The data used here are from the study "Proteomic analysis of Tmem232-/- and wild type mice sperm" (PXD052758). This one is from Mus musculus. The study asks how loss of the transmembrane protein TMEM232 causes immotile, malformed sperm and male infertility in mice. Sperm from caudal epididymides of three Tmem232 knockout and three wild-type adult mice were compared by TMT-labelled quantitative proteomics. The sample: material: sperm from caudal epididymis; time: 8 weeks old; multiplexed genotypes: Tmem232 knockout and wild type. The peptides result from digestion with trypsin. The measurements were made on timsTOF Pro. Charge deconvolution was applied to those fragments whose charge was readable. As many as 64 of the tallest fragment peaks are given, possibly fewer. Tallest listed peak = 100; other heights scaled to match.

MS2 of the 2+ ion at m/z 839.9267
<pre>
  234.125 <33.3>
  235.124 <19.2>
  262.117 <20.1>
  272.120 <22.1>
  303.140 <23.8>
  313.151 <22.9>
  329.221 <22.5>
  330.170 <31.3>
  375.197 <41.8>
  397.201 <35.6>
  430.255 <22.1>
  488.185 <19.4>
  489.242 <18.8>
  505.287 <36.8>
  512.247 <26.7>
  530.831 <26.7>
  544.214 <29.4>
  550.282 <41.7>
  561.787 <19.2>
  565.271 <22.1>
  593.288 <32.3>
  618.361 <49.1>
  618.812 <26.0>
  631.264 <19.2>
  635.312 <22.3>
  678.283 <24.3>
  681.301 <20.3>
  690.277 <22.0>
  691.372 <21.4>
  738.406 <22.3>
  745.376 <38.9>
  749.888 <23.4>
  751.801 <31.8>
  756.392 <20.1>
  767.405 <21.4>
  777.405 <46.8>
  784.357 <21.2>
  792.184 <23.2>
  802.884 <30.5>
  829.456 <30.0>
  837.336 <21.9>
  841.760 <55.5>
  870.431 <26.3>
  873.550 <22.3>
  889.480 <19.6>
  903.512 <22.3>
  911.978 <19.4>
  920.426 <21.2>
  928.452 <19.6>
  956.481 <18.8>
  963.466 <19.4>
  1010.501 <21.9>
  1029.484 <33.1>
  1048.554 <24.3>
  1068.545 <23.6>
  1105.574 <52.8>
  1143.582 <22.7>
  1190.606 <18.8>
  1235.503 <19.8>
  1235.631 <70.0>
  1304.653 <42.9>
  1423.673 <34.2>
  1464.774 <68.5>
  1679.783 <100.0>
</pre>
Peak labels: 234.125 is a2, 262.117 is b2, 375.197 is b3, 489.242 is b4, 505.287 is y5, 618.361 is y6, 903.512 is y9, 1190.606 is y12, 1304.653 is y13
Rank 1: NFINTN[+0.9840]AADVIMGVAK
Confidence: about even